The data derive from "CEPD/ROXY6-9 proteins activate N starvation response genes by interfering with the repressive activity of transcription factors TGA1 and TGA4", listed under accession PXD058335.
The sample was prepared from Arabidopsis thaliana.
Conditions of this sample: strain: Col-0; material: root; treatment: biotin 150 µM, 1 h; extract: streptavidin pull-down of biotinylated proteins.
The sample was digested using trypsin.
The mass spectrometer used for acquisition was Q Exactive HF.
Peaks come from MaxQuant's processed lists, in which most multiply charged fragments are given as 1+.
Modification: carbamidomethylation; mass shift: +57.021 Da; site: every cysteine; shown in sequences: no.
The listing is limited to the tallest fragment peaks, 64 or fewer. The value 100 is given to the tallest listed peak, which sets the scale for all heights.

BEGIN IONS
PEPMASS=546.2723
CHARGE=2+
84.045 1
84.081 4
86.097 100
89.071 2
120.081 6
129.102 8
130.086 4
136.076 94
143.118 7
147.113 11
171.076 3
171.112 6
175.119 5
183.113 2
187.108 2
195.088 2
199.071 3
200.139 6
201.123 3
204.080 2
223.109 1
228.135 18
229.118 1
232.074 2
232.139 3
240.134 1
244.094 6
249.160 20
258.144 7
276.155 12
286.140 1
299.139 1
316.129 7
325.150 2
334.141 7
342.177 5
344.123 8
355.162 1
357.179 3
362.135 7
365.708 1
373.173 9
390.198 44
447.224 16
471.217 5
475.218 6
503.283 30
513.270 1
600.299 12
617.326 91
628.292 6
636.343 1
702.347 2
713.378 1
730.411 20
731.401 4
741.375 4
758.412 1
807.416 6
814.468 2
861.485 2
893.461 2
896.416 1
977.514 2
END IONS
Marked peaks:
y1: 147.113
y2: 276.155
y3: 390.198
y4: 503.283
y5: 617.326
y6: 730.411
y6²⁺: 365.708
b2: 199.071
b3: 362.135
b4: 475.218
b6: 702.347
y1-H2O: 129.102
y1-NH3: 130.086
y2-H2O: 258.144
y3-NH3: 373.173
y5-NH3: 600.299
y6-NH3: 713.378
b3-H2O: 344.123
a1: 84.045
a2: 171.076
a3: 334.141
a4: 447.224
int(IN-CO): 200.139
int(IN): 228.135
int(NE): 244.094
int(NIN): 342.177
int(INE): 357.179
int(NINE): 471.217
imm. K-NH3: 84.081
imm. L/I: 86.097
imm. Y: 136.076
Best candidate: [-17.0265]-QSYININEK (99%)
Modified residues: cyclisation to pyroglutamate on the N-terminus | Theoretical neutral mass: 1090.5295 Da | Explained intensity: 84%